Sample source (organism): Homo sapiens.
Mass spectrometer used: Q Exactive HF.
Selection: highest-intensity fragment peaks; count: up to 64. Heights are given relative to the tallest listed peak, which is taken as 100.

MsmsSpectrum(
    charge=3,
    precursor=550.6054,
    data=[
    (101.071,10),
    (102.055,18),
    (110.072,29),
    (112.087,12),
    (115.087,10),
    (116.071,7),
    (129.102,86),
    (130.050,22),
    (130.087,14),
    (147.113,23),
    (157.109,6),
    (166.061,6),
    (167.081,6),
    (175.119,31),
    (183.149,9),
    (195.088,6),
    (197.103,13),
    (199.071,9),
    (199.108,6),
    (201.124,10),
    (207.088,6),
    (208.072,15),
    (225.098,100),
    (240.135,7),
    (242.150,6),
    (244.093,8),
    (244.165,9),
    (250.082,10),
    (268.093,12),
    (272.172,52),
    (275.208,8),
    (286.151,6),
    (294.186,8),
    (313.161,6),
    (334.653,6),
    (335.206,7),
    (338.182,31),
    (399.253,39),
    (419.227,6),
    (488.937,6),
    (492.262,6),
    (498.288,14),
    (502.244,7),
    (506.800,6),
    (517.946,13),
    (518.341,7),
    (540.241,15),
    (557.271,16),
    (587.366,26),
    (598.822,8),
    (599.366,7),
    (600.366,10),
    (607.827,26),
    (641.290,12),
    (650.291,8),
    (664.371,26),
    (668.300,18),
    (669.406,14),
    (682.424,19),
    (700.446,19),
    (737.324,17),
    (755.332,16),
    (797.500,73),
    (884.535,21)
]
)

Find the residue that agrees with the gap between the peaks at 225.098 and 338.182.
The spacing comes out at 113.084. That corresponds to leucine or isoleucine (L/I), residue mass 113.084.

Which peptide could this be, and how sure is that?
SHISDQSPLS(+79.97)SKRK
P(correct): 85%
Alternatives: SHISDQSPLSS(+79.97)KRK, probability 10%
Too few site-determining ions to place the modification firmly.

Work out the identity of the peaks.
mz,ion
147.113,y1
518.341,y4
225.098,b2
338.182,b3
540.241,b5
668.300,b6
334.653,b6^2
755.332,b7
129.102,y1-H2O
130.087,y1-NH3
587.366,y5-H3PO4
294.186,y5-H3PO4^2
700.446,y6-H3PO4
797.500,y7-H3PO4
399.253,y7-H3PO4^2
884.535,y8-H3PO4
506.800,y9-H3PO4^2
607.827,y11-H3PO4^2
664.371,y12-H3PO4^2
207.088,b2-H2O
650.291,b6-H2O
737.324,b7-H2O
197.103,a2
517.946,precursor-H3PO4^3
201.124,IS internal
244.093,DQ internal
101.071,immonium Q
110.072,immonium H
112.087,immonium R-NH3

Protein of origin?
Lamina-associated polypeptide 2, isoform alpha (TMPO, P42166), residues 345 to 358.

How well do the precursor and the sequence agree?
From the calculated m/z, 550.6051, an error of +0.6 ppm follows.

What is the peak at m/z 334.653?
The peak at m/z 334.653 is assigned to b6^2, which represents the first 6 residues (SHISDQ), charge 2+.